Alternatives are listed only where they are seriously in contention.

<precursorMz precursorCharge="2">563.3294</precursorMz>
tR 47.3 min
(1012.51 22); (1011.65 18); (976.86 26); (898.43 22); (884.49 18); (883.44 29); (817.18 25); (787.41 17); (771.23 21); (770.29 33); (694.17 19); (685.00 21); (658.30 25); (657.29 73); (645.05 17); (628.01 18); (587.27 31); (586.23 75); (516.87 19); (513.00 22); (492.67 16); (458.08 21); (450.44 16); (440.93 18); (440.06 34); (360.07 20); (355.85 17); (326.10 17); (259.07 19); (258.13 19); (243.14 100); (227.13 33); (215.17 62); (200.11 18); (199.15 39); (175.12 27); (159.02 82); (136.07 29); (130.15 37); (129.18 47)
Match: IEILAPEVNK (prob. 99%)
Modified residues: none
Mass error: +0.1 ppm
Share of listed intensity explained: 42%
Precursor neutral mass: 1124.644 Da
Assigned peaks: {"360.07": "y3", "586.23": "y5", "657.29": "y6", "770.29": "y7", "883.44": "y8", "1012.51": "y9", "243.14": "b2", "215.17": "a2", "587.27": "y5 iso1", "658.30": "y6 iso1", "771.23": "y7 iso1", "884.49": "y8 iso1"}

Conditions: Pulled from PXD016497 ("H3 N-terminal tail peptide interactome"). Sample from Xenopus laevis. The peptides come from proteins digested with trypsin. The instrument was Orbitrap Fusion, and the fragmentation method was HCD. Expect fragment mass errors of up to 0.5 m/z.